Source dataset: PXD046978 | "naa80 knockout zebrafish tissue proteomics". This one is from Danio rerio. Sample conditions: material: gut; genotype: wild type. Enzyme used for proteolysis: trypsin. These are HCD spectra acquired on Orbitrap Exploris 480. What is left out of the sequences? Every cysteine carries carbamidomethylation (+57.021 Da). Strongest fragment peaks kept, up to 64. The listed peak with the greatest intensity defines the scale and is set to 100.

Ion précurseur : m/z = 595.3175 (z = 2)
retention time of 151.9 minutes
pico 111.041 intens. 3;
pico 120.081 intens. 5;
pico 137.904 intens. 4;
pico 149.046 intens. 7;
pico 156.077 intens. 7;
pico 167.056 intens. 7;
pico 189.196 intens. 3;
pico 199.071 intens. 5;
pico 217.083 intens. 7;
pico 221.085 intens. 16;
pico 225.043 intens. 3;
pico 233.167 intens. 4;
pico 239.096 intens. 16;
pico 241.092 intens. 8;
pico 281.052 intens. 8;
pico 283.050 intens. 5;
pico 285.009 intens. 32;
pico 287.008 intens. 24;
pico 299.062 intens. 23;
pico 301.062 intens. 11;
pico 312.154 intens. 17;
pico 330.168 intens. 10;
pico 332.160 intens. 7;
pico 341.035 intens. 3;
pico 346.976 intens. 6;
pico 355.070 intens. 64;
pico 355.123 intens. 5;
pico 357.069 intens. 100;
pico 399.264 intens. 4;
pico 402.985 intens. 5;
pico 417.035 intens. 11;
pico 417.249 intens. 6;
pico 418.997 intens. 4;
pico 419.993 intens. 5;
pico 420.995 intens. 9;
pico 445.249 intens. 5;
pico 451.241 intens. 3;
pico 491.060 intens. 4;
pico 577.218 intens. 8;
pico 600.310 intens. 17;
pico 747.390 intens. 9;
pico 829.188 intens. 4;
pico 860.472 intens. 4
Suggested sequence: DTLLFPSFIH
Confidence in the match: almost certain, 99%
Formula: C58H84N12O15 | Error: +2.1 ppm | Intensity explained: 16% | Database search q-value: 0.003 | Cleavage: one end was not made by the enzyme
Peaks accounted for:
* 600.310 = y5
* 312.154 = b3-18
* 330.168 = b3
* 747.390 = y6
* 156.077 = y1
* 217.083 = b2
* 199.071 = b2-18
* 120.081 = immonium F
* 860.472 = y7